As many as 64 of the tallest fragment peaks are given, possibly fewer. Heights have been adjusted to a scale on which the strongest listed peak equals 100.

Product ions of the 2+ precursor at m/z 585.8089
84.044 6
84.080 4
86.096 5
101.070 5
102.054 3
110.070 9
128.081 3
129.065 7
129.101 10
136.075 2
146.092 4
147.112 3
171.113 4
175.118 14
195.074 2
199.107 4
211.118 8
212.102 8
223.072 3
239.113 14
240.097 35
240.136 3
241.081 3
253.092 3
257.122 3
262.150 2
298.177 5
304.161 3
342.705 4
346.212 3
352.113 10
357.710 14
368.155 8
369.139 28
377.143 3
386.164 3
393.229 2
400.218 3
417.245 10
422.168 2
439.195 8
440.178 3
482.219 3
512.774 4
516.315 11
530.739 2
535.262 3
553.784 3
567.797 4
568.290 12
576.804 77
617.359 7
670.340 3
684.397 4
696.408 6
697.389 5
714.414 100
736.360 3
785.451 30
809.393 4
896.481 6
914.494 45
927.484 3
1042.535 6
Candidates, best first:
* QQEAPTVLER, probability 99%
PTMs: none; Formula: C49H83N15O18; Monoisotopic mass: 1169.6041 Da; Cleavages seen: 9 of 9; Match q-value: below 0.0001; Protein's organism: Toxoplasma gondii; Order not shown by the fragments: none
Ion assignments:
84.044	immonium E-H2O
86.096	immonium L/I
101.070	a1
102.054	immonium E
171.113	int. PT-CO
175.118	y1
199.107	int. PT
239.113	b2-H2O
240.097	b2-NH3
257.122	b2
298.177	int. PTV
304.161	y2
357.710	y6²⁺
368.155	b3-H2O
369.139	b3-NH3
386.164	b3
393.229	y7²⁺
400.218	y3-NH3
417.245	y3
439.195	b4-H2O
440.178	b4-NH3
512.774	y9-H2O²⁺
516.315	y4
576.804	prec-H2O²⁺
617.359	y5
696.408	y6-H2O
697.389	y6-NH3
714.414	y6
736.360	b7-H2O
785.451	y7
896.481	y8-H2O
914.494	y8
1042.535	y9

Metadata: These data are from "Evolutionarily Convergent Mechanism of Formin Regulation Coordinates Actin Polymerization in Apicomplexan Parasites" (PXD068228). The specimen is from Toxoplasma gondii ME49. Experimental condition: strain: ME49; extract: in-gel tryptic digest. Digestion enzyme: trypsin. Instrument: Orbitrap Eclipse.